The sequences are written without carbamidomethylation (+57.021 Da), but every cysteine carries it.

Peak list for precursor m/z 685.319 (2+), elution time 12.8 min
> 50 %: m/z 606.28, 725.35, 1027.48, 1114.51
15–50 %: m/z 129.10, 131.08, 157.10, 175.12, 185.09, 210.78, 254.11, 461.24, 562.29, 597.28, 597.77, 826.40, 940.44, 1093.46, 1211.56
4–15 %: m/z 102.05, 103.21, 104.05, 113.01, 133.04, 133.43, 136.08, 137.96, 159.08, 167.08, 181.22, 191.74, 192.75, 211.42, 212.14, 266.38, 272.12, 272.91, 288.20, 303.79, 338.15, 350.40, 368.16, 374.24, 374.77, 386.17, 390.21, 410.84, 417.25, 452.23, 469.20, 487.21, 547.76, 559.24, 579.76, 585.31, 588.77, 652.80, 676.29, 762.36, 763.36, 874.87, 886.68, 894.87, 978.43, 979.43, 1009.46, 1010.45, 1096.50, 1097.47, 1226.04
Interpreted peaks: [(606.28, "y11++"), (1114.51, "y10"), (1027.48, "y9"), (725.35, "y6"), (826.40, "y7"), (940.44, "y8"), (185.09, "internal PS"), (562.29, "y5"), (157.10, "internal PS-CO"), (1211.56, "y11"), (597.77, "y11-NH3++"), (597.28, "y11-H2O++"), (175.12, "y1"), (131.08, "a2"), (461.24, "y4"), (254.11, "internal PSS-H2O"), (390.21, "y3"), (1096.50, "y10-H2O"), (386.17, "internal PSSN"), (272.12, "internal PSS"), (487.21, "internal PSSNT"), (159.08, "b2"), (1097.47, "y10-NH3"), (136.08, "immonium Y"), (1010.45, "y9-NH3"), (1009.46, "y9-H2O"), (167.08, "internal PS-H2O")]
Best match: SAPSSNTYTASQR [99%]
Elemental formula: C55H88N18O23; Bonds covered: 10 of 12; Source protein: Uncharacterized protein LOC116303434 isoform X1 (LOC116303434, A0A6P8IP60); Location: 85-97; Observed mass: 1368.623 Da

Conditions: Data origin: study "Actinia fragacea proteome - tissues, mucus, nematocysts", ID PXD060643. Derived from Actinia fragacea. Sample details: extract: SDT buffer protein extract, trypsin digest. Cleavage enzyme: trypsin. Mass spectrometer Q Exactive HF, fragmentation HCD.